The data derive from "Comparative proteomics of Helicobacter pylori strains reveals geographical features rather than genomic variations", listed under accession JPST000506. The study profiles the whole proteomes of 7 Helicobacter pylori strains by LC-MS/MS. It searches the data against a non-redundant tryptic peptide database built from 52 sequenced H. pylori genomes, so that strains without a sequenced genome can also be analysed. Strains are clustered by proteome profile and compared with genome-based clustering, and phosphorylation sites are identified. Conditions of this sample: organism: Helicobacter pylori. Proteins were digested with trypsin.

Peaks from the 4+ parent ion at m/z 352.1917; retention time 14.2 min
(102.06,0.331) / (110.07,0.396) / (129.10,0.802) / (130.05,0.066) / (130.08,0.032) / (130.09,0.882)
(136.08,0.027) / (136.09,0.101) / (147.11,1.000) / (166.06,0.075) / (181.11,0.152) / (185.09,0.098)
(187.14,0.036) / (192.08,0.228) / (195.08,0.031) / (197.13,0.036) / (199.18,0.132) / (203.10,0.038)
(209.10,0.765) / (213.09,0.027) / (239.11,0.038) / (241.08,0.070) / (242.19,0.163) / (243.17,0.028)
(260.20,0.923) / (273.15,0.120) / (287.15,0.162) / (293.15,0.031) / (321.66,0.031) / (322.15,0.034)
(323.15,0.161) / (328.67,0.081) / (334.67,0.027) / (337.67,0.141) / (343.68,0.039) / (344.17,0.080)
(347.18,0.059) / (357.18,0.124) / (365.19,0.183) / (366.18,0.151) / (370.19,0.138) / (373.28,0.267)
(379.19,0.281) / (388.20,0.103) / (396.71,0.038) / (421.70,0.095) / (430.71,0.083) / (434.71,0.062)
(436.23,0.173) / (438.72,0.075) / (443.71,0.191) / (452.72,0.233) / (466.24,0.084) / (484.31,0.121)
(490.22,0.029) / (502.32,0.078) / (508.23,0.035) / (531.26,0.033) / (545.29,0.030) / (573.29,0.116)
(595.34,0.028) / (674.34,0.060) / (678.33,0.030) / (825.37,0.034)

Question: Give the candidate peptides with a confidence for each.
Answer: AHNIHTTEELLK
Confidence in the match: 0.99
Alternative assignments: none

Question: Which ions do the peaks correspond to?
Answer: y1 = 147.11, y2 = 260.20, y3 = 373.28, y3++ = 187.14, y4 = 502.32, b2 = 209.10, b3 = 323.15, b4 = 436.23, b5 = 573.29, b5++ = 287.15, b6 = 674.34, b6++ = 337.67, b7++ = 388.20, b8++ = 452.72, y1-H2O = 129.10, y1-NH3 = 130.09, y2-H2O = 242.19, y2-NH3 = 243.17, y4-H2O = 484.31, b6-H2O++ = 328.67, b7-H2O++ = 379.19, b8-H2O++ = 443.71, b9-H2O++ = 508.23, a2 = 181.11, a5 = 545.29, TT-H2O internal = 185.09, TT internal = 203.10, HT internal = 239.11, HNI internal = 365.19, NIHT internal = 466.24, imm(E) = 102.06, imm(H) = 110.07

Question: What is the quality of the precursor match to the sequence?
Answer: The calculated m/z comes out at 352.1913, for an error of +1.1 ppm.